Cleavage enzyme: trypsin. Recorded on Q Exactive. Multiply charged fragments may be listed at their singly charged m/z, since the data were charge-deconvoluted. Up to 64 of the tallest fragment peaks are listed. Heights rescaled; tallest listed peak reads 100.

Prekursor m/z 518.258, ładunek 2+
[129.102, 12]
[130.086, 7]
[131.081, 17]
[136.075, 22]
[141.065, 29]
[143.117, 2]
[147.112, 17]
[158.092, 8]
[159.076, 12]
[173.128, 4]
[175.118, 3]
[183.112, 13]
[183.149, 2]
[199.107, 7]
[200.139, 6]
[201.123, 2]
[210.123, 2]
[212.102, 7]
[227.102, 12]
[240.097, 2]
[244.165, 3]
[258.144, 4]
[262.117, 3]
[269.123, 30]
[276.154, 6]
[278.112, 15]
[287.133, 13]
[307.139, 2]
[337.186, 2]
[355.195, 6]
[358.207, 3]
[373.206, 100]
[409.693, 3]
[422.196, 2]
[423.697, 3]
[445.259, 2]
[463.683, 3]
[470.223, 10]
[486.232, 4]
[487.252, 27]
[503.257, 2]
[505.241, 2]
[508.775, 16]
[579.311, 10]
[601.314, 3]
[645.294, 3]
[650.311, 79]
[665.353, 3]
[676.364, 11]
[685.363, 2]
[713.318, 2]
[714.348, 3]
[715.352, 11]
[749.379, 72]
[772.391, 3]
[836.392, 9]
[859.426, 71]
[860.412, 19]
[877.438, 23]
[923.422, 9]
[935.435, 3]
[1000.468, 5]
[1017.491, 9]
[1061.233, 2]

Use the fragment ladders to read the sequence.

Precursor m/z = 518.258, charge = 2+, neutral mass = 1034.501 Da.

y series read C-terminus first; origin at water plus a proton (19.018):
y1 147.112: +128.094 = K
y2 276.154: +129.042 = E
y3 373.206: +97.052 = P
y4 487.252: +114.046 = N
y5 650.311: +163.059 = Y
y6 749.379: +99.068 = V
y7 877.438: +128.059 = Q
Remaining mass between the last y ion and MH+: 158.07 = a gap that could be A + S, or G + T

Beginning at a proton (1.007), read the b ions from the N-terminus:
b2 159.076: +158.069 = a gap that could be A + S, or G + T
b3 287.133: +128.057 = Q

Result: [gap 158.069]QVYNPEK, incomplete where a mass is shown.

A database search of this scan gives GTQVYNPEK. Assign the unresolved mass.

158.069: GT, 158.069 by calculation
Calculated mass 1034.503 Da; observed 1034.501 Da.

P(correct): 0.99
Annotated peaks: y1 147.112, y2 276.154, y3 373.206, y4 487.252, y5 650.311, y6 749.379, y7 877.438, b2 159.076, b3 287.133, y1-18 129.102, y1-17 130.086, y2-18 258.144, y3-18 355.195, y4-17 470.223, y7-18 859.426, y7-17 860.412, b2-18 141.065, b3-18 269.123, b6-18 645.294, a2 131.081, internal PE-28 199.107, internal NP 212.102, internal PE 227.102, internal YN 278.112, internal QVYN 505.241, imm Y 136.075